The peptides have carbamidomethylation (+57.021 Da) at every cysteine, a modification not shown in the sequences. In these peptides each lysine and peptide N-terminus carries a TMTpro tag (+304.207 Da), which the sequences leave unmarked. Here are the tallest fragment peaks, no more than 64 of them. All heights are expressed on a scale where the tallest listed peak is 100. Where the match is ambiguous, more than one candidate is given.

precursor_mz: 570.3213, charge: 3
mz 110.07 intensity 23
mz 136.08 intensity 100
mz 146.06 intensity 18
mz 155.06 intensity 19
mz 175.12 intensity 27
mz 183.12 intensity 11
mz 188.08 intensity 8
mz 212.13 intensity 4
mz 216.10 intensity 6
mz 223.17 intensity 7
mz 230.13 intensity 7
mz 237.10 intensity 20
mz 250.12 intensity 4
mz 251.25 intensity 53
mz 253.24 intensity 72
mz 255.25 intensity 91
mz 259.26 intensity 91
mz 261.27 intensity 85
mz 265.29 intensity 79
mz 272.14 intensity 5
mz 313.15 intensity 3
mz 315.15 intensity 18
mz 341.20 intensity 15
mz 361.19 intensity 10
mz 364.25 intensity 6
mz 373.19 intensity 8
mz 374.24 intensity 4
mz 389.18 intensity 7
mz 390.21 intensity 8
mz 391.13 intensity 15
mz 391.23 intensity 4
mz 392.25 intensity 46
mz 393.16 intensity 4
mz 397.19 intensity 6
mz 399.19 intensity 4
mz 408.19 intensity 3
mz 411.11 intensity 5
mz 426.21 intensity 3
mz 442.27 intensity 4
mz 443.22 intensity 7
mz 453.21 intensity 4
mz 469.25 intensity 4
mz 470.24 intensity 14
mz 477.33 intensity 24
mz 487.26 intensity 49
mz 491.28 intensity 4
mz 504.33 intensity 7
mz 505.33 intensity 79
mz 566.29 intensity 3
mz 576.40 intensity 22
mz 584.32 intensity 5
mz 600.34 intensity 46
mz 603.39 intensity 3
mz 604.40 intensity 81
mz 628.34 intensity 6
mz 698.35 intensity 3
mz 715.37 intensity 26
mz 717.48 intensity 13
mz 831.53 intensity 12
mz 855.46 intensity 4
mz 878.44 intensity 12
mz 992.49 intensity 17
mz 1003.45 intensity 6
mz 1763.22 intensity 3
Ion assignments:
- 175.12: y1
- 390.21: y3
- 487.26: y4
- 600.34: y5
- 715.37: y6
- 878.44: y7
- 992.49: y8
- 392.25: b1
- 505.33: b2
- 604.40: b3
- 717.48: b4
- 831.53: b5
- 272.14: y2-NH3
- 373.19: y3-NH3
- 469.25: y4-H2O
- 470.24: y4-NH3
- 698.35: y6-NH3
- 364.25: a1
- 477.33: a2
- 576.40: a3
- 313.15: internal PTN
- 136.08: immonium Y
Ranked matches:
* SLVINYDLPTNR, 0.99
Modified residues: only the fixed ones | Elemental formula: C70[13C]7H126N18[15N]2O23 | Mass error: -3.5 ppm | Bond coverage: 10 of 11 | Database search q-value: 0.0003 | Measured neutral mass: 1707.942 Da | Stretches of unproven order: T10-N11

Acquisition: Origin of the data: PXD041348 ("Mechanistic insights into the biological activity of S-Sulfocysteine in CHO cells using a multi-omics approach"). The sample derives from Cricetulus griseus. Sample conditions: run type: fraction series; strain: CHO-K1 GS; material: cells; extract: tryptic peptides, high pH reversed-phase fraction; fraction: fraction 3. The protein sample was treated with trypsin for digestion. Measurements were performed with timsTOF Pro as the instrument.